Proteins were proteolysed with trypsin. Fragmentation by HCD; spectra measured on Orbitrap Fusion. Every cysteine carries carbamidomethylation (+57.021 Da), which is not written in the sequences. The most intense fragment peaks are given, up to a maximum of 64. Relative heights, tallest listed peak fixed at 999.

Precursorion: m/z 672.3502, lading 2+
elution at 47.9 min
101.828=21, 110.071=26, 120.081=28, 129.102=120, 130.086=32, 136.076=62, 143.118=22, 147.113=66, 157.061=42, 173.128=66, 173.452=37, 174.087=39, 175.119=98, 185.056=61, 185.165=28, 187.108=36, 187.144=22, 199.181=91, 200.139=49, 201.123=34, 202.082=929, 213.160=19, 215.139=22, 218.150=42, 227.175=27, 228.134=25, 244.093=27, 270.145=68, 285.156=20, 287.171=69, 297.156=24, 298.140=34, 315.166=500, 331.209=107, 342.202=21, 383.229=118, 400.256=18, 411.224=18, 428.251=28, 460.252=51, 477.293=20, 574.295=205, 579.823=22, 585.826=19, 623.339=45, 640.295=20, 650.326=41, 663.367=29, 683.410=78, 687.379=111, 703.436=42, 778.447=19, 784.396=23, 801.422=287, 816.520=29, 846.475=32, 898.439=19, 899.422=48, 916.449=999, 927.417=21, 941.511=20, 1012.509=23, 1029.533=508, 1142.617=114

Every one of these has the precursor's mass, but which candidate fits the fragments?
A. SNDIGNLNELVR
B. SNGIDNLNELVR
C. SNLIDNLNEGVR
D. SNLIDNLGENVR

C, sequence SNLIDNLNEGVR. Matched ions (b and y): 3 for A, 3 for B, 12 for C and 10 for D.

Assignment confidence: 0.99
Fragment annotation: y1 (175.119); y3 (331.209); y4 (460.252); y5 (574.295); y6 (687.379); y7 (801.422); y8 (916.449); y9 (1029.533); y10 (1142.617); b2 (202.082); b3 (315.166); b4 (428.251); y7-NH3 (784.396); y8-H2O (898.439); y8-NH3 (899.422); y9-NH3 (1012.509); b2-NH3 (185.056); b3-H2O (297.156); b3-NH3 (298.140); b4-NH3 (411.224); b6-NH3 (640.295); a2 (174.087); a3 (287.171); a4 (400.256); internal LI-CO (199.181); internal NL-CO (200.139); internal LI (227.175); internal NL (228.134); internal NE (244.093); internal LID (342.202)